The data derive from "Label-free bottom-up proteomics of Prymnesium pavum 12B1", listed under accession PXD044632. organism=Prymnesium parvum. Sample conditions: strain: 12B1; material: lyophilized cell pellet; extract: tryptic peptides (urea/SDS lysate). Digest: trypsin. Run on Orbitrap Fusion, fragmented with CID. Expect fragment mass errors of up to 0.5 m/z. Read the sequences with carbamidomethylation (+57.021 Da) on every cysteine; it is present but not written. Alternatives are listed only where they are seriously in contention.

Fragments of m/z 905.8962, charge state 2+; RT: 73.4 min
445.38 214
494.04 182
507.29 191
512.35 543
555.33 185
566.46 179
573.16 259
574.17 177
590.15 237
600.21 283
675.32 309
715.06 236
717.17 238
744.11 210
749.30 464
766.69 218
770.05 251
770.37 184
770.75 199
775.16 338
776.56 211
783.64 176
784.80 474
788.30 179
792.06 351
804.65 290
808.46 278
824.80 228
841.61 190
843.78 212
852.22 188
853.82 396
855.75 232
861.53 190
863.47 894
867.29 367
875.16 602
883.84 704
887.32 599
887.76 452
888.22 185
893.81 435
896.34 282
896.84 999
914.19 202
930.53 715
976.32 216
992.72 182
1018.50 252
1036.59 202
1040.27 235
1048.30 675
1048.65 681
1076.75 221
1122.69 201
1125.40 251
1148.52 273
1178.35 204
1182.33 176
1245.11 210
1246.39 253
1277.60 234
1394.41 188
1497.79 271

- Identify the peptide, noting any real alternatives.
  * ELADGNYNASTYYMAK [0.99]

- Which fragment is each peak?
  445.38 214 n/a
494.04 182 n/a
507.29 191 n/a
512.35 543 y4
555.33 185 n/a
566.46 179 n/a
573.16 259 n/a
574.17 177 n/a
590.15 237 n/a
600.21 283 b6
675.32 309 y5
715.06 236 n/a
717.17 238 n/a
744.11 210 n/a
749.30 464 y13^2
766.69 218 n/a
770.05 251 n/a
770.37 184 n/a
770.75 199 n/a
775.16 338 n/a
776.56 211 y6
783.64 176 n/a
784.80 474 y14^2
788.30 179 n/a
792.06 351 n/a
804.65 290 n/a
808.46 278 n/a
824.80 228 n/a
841.61 190 y15^2
843.78 212 n/a
852.22 188 n/a
853.82 396 n/a
855.75 232 n/a
861.53 190 n/a
863.47 894 y7
867.29 367 n/a
875.16 602 n/a
883.84 704 n/a
887.32 599 n/a
887.76 452 n/a
888.22 185 n/a
893.81 435 n/a
896.34 282 n/a
896.84 999 parent-H2O^2
914.19 202 n/a
930.53 715 b9-H2O
976.32 216 n/a
992.72 182 n/a
1018.50 252 b10-NH3
1036.59 202 n/a
1040.27 235 n/a
1048.30 675 n/a
1048.65 681 y9
1076.75 221 n/a
1122.69 201 n/a
1125.40 251 n/a
1148.52 273 n/a
1178.35 204 n/a
1182.33 176 n/a
1245.11 210 n/a
1246.39 253 n/a
1277.60 234 n/a
1394.41 188 n/a
1497.79 271 y13